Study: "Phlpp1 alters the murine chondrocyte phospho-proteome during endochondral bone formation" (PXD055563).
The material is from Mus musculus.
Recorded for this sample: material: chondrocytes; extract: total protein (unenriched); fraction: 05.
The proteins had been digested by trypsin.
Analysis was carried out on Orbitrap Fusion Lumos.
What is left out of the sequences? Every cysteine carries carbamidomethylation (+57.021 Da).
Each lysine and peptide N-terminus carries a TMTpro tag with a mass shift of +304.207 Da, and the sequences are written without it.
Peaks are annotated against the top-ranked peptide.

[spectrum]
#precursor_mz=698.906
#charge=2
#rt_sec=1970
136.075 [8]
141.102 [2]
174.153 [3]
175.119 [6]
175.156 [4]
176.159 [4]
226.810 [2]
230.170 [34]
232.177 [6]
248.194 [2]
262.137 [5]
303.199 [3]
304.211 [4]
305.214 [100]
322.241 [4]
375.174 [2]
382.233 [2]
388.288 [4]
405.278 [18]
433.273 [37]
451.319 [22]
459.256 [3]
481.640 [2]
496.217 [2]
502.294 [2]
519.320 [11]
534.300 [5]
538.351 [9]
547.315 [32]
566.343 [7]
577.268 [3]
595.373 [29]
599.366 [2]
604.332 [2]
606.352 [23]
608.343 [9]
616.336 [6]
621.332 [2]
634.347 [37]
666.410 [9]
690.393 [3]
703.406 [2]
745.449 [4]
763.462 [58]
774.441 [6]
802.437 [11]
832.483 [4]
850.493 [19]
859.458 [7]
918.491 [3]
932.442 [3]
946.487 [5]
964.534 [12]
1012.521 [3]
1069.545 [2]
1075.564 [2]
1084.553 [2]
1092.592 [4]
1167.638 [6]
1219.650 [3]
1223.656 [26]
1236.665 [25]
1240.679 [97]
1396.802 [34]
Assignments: [(305.214, "whole tag"), (382.233, "y5^2"), (405.278, "a1"), (433.273, "b1"), (451.319, "y1"), (519.320, "a2"), (538.351, "y2"), (547.315, "b2"), (595.373, "y3"), (606.352, "a3"), (616.336, "b3-18"), (634.347, "b3"), (666.410, "y4"), (690.393, "precursor-17^2"), (745.449, "y5-18"), (763.462, "y5"), (774.441, "a5"), (802.437, "b5"), (832.483, "y6-18"), (850.493, "y6"), (859.458, "b6"), (918.491, "a7"), (946.487, "b7"), (964.534, "y7"), (1396.802, "precursor")]
Leading candidate: QNSPAGSK
Assignment confidence: 99%
Calculated monoisotopic mass: 1395.7967 Da | Share of listed intensity explained: 62% | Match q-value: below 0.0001 | Taxon: Mus musculus | Neutral mass: 1395.797 Da | Residues whose order the peaks leave open: none